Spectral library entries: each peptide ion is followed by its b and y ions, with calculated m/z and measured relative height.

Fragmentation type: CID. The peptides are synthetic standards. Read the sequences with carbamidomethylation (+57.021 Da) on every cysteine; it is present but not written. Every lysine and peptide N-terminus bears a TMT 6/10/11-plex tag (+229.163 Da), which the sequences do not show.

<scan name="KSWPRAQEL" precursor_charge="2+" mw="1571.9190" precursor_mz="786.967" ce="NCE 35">
<MZ>479.30 557.35 587.43 592.87 616.34 656.90 674.46 713.39 721.42 860.54 899.47 957.59 986.51 1113.69 1184.73</MZ>
<RelativeIntensity>11 505 393 146 45 370 225 719 999 359 191 22 483 22 11</RelativeIntensity>
<ann>"b4++" "b5++" "b1" "b6++" "y5" "b7++" "b2" "y6" "b8++" "b3" "y7" "b4" "y8" "b5" "b6"</ann>
</scan>

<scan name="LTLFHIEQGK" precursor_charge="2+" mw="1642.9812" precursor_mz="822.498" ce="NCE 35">
<MZ>343.25 376.28 421.26 433.30 444.30 470.77 477.80 544.31 557.39 561.36 600.85 606.35 634.86 651.37 690.40 704.45 803.48 841.51 940.54 954.60 1083.64 1087.61 1200.69 1211.70 1268.72 1301.74</MZ>
<RelativeIntensity>300 999 30 210 260 50 60 320 430 350 110 50 140 130 729 599 450 490 779 370 240 320 180 230 749 330</RelativeIntensity>
<ann>"b1" "y1" "b5++" "y2" "b2" "y6++" "b6++" "y7++" "b3" "y3" "y8++" "b8++" "b9++" "y9++" "y4" "b4" "y5" "b5" "y6" "b6" "b7" "y7" "y8" "b8" "b9" "y9"</ann>
</scan>

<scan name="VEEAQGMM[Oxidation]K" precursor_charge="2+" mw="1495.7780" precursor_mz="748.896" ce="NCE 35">
<MZ>329.24 376.28 455.74 458.28 523.31 587.32 654.35 658.36 711.37 786.42 839.43 843.44 910.47 974.48 1039.51 1121.52 1168.55</MZ>
<RelativeIntensity>450 370 10 749 180 999 130 639 609 849 280 280 679 480 470 200 539</RelativeIntensity>
<ann>"b1" "y1" "y6++" "b2" "y2" "b3" "y3" "b4" "y4" "b5" "y5" "b6" "y6" "b7" "y7" "b8" "y8"</ann>
</scan>